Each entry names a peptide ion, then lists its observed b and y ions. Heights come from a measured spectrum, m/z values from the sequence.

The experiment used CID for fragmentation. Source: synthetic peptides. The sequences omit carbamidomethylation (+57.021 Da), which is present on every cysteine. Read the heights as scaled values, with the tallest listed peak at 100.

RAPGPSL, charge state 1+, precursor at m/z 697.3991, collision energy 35
219.134 = 4 <y2+>; 228.146 = 11 <b2+>; 316.187 = 24 <y3+>; 373.208 = 5 <y4+>; 382.220 = 18 <b4+>;
470.261 = 100 <y5+>; 479.272 = 5 <b5+>; 541.298 = 66 <y6+>; 566.305 = 72 <b6+>

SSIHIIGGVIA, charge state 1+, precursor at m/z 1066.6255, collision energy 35
425.214 = 4 <b4+>; 538.298 = 17 <b5+>; 651.382 = 19 <b6+>; 708.404 = 9 <b7+>; 765.425 = 12 <b8+>;
779.477 = 5 <y8+>; 864.494 = 100 <b9+>; 977.578 = 87 <b10+>

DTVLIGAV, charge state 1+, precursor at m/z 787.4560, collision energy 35
316.150 = 4 <b3+>; 359.229 = 4 <y4+>; 429.234 = 19 <b4+>; 472.313 = 5 <y5+>; 542.318 = 47 <b5+>;
571.381 = 4 <y6+>; 599.340 = 16 <b6+>; 670.377 = 100 <b7+>

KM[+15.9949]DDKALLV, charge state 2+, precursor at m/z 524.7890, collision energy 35
231.170 = 13 <y2+>; 253.599 = 1 <b4++>; 276.138 = 3 <b2+>; 344.254 = 3 <y3+>; 387.224 = 2 <y7++>;
391.165 = 4 <b3+>; 409.707 = 16 <b7++>; 415.292 = 1 <y4+>; 460.742 = 2 <y8++>; 466.250 = 100 <b8++>;
506.192 = 21 <b4+>; 543.386 = 5 <y5+>; 634.286 = 7 <b5+>; 658.413 = 4 <y6+>; 705.324 = 6 <b6+>;
773.440 = 6 <y7+>; 818.408 = 23 <b7+>; 920.476 = 17 <y8+>; 931.492 = 2 <b8+>

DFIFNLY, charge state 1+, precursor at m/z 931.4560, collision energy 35
376.187 = 3 <b3+>; 409.208 = 1 <y3+>; 523.255 = 3 <b4+>; 556.277 = 6 <y4+>; 637.298 = 10 <b5+>;
669.361 = 2 <y5+>; 750.382 = 100 <b6+>

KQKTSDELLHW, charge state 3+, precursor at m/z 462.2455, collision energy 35
205.097 = 20 <y1+>; 257.161 = 2 <b2+>; 342.156 = 10 <y2+>; 344.685 = 12 <b6++>; 385.256 = 5 <b3+>;
409.206 = 2 <b7++>; 455.240 = 2 <y3+>; 465.748 = 1 <b8++>; 500.740 = 1 <y8++>; 522.290 = 6 <b9++>;
564.788 = 6 <y9++>; 568.324 = 23 <y4+>; 573.336 = 12 <b5+>; 590.820 = 100 <b10++>; 628.817 = 10 <y10++>;
688.362 = 1 <b6+>; 697.367 = 13 <y5+>; 812.394 = 3 <y6+>; 899.426 = 1 <y7+>; 1000.473 = 2 <y8+>;
1043.573 = 2 <b9+>

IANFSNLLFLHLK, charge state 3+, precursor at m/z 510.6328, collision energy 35
185.128 = 9 <b2+>; 260.197 = 2 <y2+>; 299.171 = 2 <b3+>; 329.208 = 2 <y5++>; 385.750 = 2 <y6++>;
397.256 = 2 <y3+>; 446.240 = 2 <b4+>; 542.829 = 10 <y9++>; 616.364 = 10 <y10++>; 647.315 = 2 <b6+>;
657.408 = 14 <y5+>; 673.385 = 100 <y11++>; 708.904 = 79 <y12++>; 760.399 = 4 <b7+>; 770.492 = 5 <y6+>

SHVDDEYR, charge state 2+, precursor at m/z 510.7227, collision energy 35
175.119 = 3 <y1+>; 225.098 = 69 <b2+>; 324.167 = 29 <b3+>; 338.182 = 42 <y2+>; 398.677 = 2 <y6++>;
423.667 = 3 <b7++>; 439.194 = 7 <b4+>; 467.225 = 44 <y3+>; 554.221 = 12 <b5+>; 582.252 = 10 <y4+>;
683.263 = 25 <b6+>; 697.279 = 57 <y5+>; 796.347 = 100 <y6+>; 846.326 = 3 <b7+>

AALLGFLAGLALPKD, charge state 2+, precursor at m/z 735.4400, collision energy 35
256.166 = 2 <b3+>; 262.140 = 6 <y2+>; 359.193 = 64 <y3+>; 369.250 = 2 <b4+>; 426.271 = 1 <b5+>;
472.277 = 59 <y4+>; 543.314 = 10 <y5+>; 573.340 = 4 <b6+>; 607.861 = 2 <y12++>; 656.398 = 5 <y6+>;
664.403 = 2 <y13++>; 668.921 = 2 <b14++>; 686.424 = 8 <b7+>; 713.419 = 22 <y7+>; 757.461 = 14 <b8+>;
784.456 = 12 <y8+>; 814.482 = 5 <b9+>; 897.540 = 6 <y9+>; 927.566 = 15 <b10+>; 998.603 = 82 <b11+>;
1044.609 = 4 <y10+>; 1101.630 = 13 <y11+>; 1111.687 = 100 <b12+>; 1208.740 = 2 <b13+>; 1214.714 = 2 <y12+>

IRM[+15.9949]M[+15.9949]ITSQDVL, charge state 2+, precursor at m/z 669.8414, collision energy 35
231.170 = 1 <y2+>; 270.192 = 2 <b2+>; 474.256 = 2 <y4+>; 497.246 = 3 <b8++>; 554.760 = 63 <b9++>;
561.288 = 4 <y5+>; 564.263 = 4 <b4+>; 604.294 = 100 <b10++>; 613.299 = 3 <y10++>; 677.347 = 9 <b5+>;
778.395 = 12 <b6+>; 865.427 = 4 <b7+>; 993.486 = 8 <b8+>; 1069.490 = 1 <y9+>; 1108.513 = 7 <b9+>

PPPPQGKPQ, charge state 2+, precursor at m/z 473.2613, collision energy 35
147.076 = 4 <y1+>; 195.113 = 6 <b2+>; 244.129 = 10 <y2+>; 327.682 = 12 <y6++>; 372.224 = 3 <y3+>;
376.208 = 100 <y7++>; 389.218 = 3 <b4+>; 400.227 = 5 <b8++>; 424.735 = 81 <y8++>; 429.246 = 4 <y4+>;
557.304 = 1 <y5+>; 574.298 = 3 <b6+>; 654.357 = 12 <y6+>; 702.393 = 5 <b7+>; 751.410 = 25 <y7+>;
799.446 = 2 <b8+>; 848.462 = 1 <y8+>

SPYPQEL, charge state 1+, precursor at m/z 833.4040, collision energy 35
389.203 = 5 <y3+>; 445.208 = 2 <b4+>; 486.256 = 100 <y4+>; 573.267 = 7 <b5+>; 649.319 = 63 <y5+>;
702.309 = 27 <b6+>; 746.372 = 3 <y6+>